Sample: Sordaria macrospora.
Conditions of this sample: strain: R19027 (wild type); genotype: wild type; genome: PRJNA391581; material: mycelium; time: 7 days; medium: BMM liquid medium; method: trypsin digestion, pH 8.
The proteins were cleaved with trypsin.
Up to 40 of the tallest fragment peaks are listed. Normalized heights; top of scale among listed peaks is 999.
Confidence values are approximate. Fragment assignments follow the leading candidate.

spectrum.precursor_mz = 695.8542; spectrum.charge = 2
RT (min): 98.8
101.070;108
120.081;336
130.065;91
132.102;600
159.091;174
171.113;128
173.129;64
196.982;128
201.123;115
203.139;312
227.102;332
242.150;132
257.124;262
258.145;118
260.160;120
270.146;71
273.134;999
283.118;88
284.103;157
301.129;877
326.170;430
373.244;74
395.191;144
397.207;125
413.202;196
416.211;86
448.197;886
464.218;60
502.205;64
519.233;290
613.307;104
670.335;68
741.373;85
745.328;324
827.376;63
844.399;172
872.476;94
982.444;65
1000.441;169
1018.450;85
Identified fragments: 120.08 is immonium F, 132.10 is y1, 159.09 is immonium W, 171.11 is internal-LG, 173.13 is internal-SL-CO, 201.12 is internal-SL, 203.14 is y2, 227.10 is internal-PE, 242.15 is y3-H2O, 258.15 is internal-SLG, 260.16 is y3, 273.13 is a2, 283.12 is b2-H2O, 284.10 is b2-NH3, 301.13 is b2, 326.17 is internal-PEV, 373.24 is y4, 397.21 is internal-APEV, 413.20 is internal-PEVS, 448.20 is b3, 502.21 is b4-NH3, 519.23 is b4, 745.33 is b6, 827.38 is b7-NH3, 844.40 is b7, 872.48 is y9
Best match: NWFAPEVSSLGAL
Posterior probability: 99%
Modified residues: none | Chemical formula: C65H95N15O19 | Precursor error: +0.7 ppm | Matched intensity: 83% | Organism: Sordaria macrospora | Measured neutral mass: 1389.694 Da | Order taken from the database: N1-W2, P5-E6